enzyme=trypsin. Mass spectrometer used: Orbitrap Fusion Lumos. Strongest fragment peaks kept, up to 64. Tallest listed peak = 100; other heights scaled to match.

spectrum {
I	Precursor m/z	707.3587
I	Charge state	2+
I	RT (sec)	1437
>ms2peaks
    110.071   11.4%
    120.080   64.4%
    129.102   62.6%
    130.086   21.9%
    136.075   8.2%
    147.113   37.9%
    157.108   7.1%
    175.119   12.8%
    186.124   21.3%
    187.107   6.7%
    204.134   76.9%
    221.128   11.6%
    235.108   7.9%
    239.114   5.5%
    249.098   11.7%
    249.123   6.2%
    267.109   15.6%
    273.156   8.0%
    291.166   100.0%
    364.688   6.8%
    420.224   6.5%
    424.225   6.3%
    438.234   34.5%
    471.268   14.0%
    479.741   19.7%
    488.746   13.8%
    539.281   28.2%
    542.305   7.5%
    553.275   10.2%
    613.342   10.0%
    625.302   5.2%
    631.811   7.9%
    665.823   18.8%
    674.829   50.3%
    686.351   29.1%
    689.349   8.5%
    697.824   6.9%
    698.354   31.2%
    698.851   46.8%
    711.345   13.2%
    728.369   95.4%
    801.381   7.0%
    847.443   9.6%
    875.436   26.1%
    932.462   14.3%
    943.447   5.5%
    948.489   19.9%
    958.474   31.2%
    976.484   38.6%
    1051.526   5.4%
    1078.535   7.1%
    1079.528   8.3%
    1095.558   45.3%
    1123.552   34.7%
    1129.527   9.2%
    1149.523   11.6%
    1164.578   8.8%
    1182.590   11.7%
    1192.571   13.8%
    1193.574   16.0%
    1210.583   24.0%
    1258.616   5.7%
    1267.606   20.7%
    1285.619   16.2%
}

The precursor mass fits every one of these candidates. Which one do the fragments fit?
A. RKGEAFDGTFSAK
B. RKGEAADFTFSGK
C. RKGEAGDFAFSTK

B = RKGEAADFTFSGK. Ion types: b and y; matched: 6 for A, 19 for B and 8 for C.

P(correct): 0.99
Matched peaks: F immonium 120.080, y1-H2O+ 129.102, y1-NH3+ 130.086, y1+ 147.113, y2-H2O+ 186.124, y2-NH3+ 187.107, y2+ 204.134, internal FT-CO 221.128, internal FS 235.108, internal FT 249.123, y3-H2O+ 273.156, y3+ 291.166, b7++ 364.688, y4-H2O+ 420.224, y4+ 438.234, b4+ 471.268, b9-H2O++ 479.741, b9++ 488.746, y5+ 539.281, b5+ 542.305, b10-H2O++ 553.275, b6+ 613.342, b12-H2O++ 625.302, y6+ 686.351, parent-H2O++ 698.354, parent-NH3++ 698.851, b7-NH3+ 711.345, b7+ 728.369, y7+ 801.381, a8+ 847.443, b8+ 875.436, y9+ 943.447, a9+ 948.489, b9-H2O+ 958.474, b9+ 976.484, a10+ 1095.558, b10+ 1123.552, a11+ 1182.590, b11-H2O+ 1192.571, b11-H2O+ M+1 1193.574, b11+ 1210.583, b12+ 1267.606